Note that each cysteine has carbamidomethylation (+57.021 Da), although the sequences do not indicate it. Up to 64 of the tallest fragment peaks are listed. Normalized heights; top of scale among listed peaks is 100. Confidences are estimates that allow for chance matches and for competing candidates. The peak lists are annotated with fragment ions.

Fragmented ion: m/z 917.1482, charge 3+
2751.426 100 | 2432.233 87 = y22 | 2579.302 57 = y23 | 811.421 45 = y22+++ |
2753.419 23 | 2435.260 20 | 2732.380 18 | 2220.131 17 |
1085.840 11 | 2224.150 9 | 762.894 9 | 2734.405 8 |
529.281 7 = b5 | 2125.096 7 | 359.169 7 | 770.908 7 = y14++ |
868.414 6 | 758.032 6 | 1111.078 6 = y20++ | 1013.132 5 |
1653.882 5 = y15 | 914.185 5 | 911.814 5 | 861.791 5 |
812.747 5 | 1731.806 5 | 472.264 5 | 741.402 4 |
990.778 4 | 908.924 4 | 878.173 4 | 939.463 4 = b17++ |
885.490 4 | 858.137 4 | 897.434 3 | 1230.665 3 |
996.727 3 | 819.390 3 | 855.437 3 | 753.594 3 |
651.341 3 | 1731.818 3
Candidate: AVFPNPNNELLPGMFVHAQLQEGVK, 0.90
Theoretical neutral mass: 2748.4058 Da | Error: +6.2 ppm | Backbone bonds with an ion: 6 of 24 | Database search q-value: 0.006 | Measured neutral mass: 2748.423 Da | Residues the ladder does not order: A1-V2, P4-N5, P6-L10, P12-H17, A18-K25

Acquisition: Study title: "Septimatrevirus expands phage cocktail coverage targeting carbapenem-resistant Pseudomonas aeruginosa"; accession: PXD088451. The digest was prepared with trypsin. Recorded on timsTOF HT.